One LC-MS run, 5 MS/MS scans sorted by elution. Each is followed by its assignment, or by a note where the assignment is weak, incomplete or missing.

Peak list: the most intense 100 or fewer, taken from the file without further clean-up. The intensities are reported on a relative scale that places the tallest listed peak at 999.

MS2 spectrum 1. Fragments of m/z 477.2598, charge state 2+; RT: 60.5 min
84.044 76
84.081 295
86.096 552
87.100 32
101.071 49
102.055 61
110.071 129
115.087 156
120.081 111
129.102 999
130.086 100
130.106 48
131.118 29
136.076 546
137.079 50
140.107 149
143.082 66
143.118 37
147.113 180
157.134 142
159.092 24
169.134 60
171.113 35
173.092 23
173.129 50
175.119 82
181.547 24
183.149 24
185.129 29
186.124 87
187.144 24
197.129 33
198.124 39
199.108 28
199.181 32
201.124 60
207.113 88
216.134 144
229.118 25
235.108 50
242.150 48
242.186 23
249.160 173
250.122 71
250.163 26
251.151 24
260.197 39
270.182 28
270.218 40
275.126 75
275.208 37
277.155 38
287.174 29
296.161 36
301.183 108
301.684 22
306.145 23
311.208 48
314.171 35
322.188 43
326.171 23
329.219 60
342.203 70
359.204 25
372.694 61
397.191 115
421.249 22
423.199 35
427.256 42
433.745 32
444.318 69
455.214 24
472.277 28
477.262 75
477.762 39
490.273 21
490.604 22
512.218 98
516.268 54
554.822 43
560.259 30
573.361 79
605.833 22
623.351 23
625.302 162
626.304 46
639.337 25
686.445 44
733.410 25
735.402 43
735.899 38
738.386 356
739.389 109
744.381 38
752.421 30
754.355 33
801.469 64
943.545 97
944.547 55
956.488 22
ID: SKLLDFCK
Posterior probability: 0.99
Formula: C43H72N10O12S
Monoisotopic mass: 952.5052 Da
Explained intensity: 47%
Observed mass: 952.505 Da
Peak assignments: 84.08 is immonium K-NH3; 86.10 is immonium L/I; 87.10 is immonium L/I iso1; 120.08 is immonium F; 129.10 is y1-H2O; 130.09 is y1-NH3; 130.11 is y1-H2O iso1; 147.11 is y1; 198.12 is b2-H2O; 199.11 is b2-NH3; 216.13 is b2; 250.12 is y2; 311.21 is b3-H2O; 329.22 is b3; 342.20 is int. LLD; 397.19 is y3; 433.75 is y7++; 477.26 is prec++; 477.76 is prec++ iso1; 512.22 is y4; 625.30 is y5; 626.30 is y5 iso1; 738.39 is y6; 739.39 is y6 iso1

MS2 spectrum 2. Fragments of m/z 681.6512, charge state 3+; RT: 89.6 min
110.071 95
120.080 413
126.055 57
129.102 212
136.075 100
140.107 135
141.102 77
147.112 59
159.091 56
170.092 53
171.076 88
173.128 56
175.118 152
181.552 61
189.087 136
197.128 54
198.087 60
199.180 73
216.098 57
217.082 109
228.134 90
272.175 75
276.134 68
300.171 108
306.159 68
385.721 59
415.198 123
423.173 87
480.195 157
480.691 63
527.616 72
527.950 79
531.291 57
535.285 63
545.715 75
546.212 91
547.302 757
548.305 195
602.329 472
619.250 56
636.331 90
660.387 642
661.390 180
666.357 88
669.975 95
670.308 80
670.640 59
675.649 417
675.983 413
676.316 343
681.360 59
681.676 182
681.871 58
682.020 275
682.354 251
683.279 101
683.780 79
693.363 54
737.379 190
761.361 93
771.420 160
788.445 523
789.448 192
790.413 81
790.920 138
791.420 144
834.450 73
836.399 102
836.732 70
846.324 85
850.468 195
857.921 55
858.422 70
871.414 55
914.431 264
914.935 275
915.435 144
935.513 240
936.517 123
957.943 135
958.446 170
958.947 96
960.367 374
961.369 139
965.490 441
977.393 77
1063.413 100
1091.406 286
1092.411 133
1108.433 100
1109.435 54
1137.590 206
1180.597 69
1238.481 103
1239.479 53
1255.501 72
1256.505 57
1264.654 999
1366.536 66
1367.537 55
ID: QSSSSRDDNMFQIGK(+56.03)MR
Posterior probability: 0.90
Formula: C82H135N27O30S2
Monoisotopic mass: 2041.9310 Da
Explained intensity: 55%
Observed mass: 2041.932 Da
Peak assignments: 120.08 is immonium F; 175.12 is y1; 198.09 is b2-H2O; 216.10 is b2; 276.13 is int. FQ; 306.16 is y2; 423.17 is b8-H2O++; 480.20 is b9-H2O++; 545.72 is b10-H2O++; 546.21 is b10-NH3++; 547.30 is y4; 548.31 is y4 iso1; 619.25 is b11-H2O++; 660.39 is y5; 661.39 is y5 iso1; 675.65 is prec-H2O+++; 675.98 is prec-H2O+++ iso1; 676.32 is prec-H2O+++ iso2; 683.28 is b12-H2O++; 683.78 is b12-H2O++ iso1; 771.42 is y6-NH3; 788.45 is y6; 789.45 is y6 iso1; 846.32 is b8-NH3; 914.43 is y15++; 914.94 is y15++ iso1; 915.44 is y15++ iso2; 935.51 is y7; 936.52 is y7 iso1; 957.94 is y16++; 958.45 is y16++ iso1; 958.95 is y16++ iso2; 960.37 is b9-NH3; 961.37 is b9-NH3 iso1; 977.39 is b9; 1091.41 is b10-NH3; 1092.41 is b10-NH3 iso1; 1108.43 is b10; 1109.44 is b10 iso1; 1180.60 is y9; 1238.48 is b11-NH3; 1239.48 is b11-NH3 iso1; 1255.50 is b11; 1256.51 is b11 iso1; 1366.54 is b12-NH3; 1367.54 is b12-NH3 iso1

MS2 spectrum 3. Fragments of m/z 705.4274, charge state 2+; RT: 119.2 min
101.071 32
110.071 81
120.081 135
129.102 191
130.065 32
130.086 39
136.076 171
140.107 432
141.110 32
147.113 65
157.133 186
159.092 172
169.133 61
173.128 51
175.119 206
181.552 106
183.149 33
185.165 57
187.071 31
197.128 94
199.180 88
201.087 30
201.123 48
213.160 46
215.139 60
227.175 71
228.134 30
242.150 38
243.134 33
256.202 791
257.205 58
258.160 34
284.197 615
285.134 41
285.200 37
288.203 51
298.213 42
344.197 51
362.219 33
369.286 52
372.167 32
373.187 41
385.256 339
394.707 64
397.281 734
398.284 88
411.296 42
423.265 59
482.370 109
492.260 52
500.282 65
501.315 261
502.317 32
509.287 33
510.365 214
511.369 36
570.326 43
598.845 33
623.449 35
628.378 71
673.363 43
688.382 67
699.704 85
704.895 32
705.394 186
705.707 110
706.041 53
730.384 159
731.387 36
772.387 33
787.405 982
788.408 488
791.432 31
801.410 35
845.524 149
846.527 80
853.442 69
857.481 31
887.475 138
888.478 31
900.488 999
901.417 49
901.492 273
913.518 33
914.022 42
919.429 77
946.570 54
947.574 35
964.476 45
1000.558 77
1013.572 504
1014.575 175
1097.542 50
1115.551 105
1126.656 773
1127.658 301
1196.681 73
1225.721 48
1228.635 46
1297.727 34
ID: K(+56.03)VLIIGGGDGGVLR
Posterior probability: 0.90
Formula: C63H112N18O18
Monoisotopic mass: 1408.8402 Da
Explained intensity: 64%
Observed mass: 1408.840 Da
Peak assignments: 157.13 is a1; 175.12 is y1; 185.17 is int. VL-CO; 199.18 is int. LI-CO; 213.16 is int. VL; 227.18 is int. LI; 228.13 is int. IGG; 256.20 is a2; 257.21 is a2 iso1; 284.20 is b2; 285.20 is b2 iso1; 288.20 is y2; 369.29 is a3; 397.28 is b3; 398.28 is b3 iso1; 482.37 is a4; 501.32 is y5; 502.32 is y5 iso1; 510.37 is b4; 511.37 is b4 iso1; 623.45 is b5; 673.36 is y7; 730.38 is y8; 731.39 is y8 iso1; 787.41 is y9; 788.41 is y9 iso1; 900.49 is y10; 901.49 is y10 iso1; 1013.57 is y11; 1014.58 is y11 iso1; 1126.66 is y12; 1127.66 is y12 iso1; 1225.72 is y13

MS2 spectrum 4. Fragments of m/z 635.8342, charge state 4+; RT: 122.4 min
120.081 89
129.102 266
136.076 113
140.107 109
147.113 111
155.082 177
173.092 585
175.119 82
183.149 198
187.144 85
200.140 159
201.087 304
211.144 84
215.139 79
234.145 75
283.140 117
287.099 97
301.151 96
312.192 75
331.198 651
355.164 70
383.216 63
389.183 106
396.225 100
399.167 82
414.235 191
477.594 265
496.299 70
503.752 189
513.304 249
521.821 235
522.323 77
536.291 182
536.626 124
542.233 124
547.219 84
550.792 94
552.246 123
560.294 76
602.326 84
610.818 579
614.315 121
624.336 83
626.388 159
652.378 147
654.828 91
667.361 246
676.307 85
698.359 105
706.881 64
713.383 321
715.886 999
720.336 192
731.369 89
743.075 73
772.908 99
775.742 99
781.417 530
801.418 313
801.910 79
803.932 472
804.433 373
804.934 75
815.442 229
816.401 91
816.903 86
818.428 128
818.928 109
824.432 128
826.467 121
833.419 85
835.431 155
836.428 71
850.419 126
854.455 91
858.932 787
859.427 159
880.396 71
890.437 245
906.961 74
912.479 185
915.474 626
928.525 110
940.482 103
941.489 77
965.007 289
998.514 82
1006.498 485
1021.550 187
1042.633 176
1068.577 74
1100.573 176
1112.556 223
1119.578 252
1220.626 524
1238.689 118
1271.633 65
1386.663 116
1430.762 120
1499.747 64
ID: PYQYPALTPEQK(+56.03)KELSDIAHR
Posterior probability: 0.30
Observed mass: 2539.308 Da
Peak assignments: 136.08 is immonium Y; 175.12 is y1; 383.22 is y3; 389.18 is b3; 496.30 is y4; 536.29 is y13+++; 536.63 is y13+++ iso1; 552.25 is b4; 698.36 is y6; 720.34 is b6; 803.93 is y13++; 804.43 is y13++ iso1; 804.93 is y13++ iso2; 816.40 is b7-NH3; 833.42 is b7; 854.46 is y14++; 940.48 is y8; 941.49 is y8 iso1; 1068.58 is y9

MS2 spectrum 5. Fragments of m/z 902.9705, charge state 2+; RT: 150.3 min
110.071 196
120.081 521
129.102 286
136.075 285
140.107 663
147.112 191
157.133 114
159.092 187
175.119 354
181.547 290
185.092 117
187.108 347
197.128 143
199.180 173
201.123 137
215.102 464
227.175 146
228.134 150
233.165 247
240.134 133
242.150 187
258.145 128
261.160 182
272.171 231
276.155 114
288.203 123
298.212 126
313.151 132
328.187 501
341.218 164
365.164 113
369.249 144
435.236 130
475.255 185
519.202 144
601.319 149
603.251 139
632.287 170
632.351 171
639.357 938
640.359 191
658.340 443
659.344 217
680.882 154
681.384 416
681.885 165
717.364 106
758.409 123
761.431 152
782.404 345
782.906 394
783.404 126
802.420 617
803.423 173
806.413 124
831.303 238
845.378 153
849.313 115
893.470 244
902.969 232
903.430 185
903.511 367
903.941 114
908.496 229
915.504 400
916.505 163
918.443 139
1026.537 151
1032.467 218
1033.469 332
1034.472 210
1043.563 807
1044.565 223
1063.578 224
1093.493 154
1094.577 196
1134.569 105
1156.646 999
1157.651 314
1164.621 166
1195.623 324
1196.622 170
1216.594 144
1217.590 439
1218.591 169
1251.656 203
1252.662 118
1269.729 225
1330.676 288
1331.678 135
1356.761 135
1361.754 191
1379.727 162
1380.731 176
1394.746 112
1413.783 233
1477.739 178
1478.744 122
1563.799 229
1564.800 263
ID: DVLFLK(+56.03)DC(+57.02)VGPEVEK with an M+1 precursor
Posterior probability: 0.90
Formula: C81H130N18O26S
Monoisotopic mass: 1802.9124 Da
Explained intensity: 21%
Observed mass: 1803.926 Da (M+1 peak)
Peak assignments: 120.08 is immonium F; 129.10 is y1-H2O; 147.11 is y1; 187.11 is a2; 215.10 is b2; 258.15 is y2-H2O; 276.16 is y2; 328.19 is b3; 475.26 is b4; 601.32 is y5; 658.34 is y6; 659.34 is y6 iso1; 1032.47 is y9; 1033.47 is y9 iso1; 1034.47 is y9 iso2; 1216.59 is y10; 1217.59 is y10 iso1; 1218.59 is y10 iso2

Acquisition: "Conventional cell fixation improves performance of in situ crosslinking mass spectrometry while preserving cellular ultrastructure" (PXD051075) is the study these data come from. The study's record names Escherichia coli and Homo sapiens. Experimental condition: strain: A549; material: cells; treatment: no fixation; dose: 1 mM labeling reagent; time: 30 min labeling; medium: Ham's F-12K with 10% FBS. Digestion: trypsin. Mass spectrometer: Orbitrap Eclipse. Fragmentation method: HCD.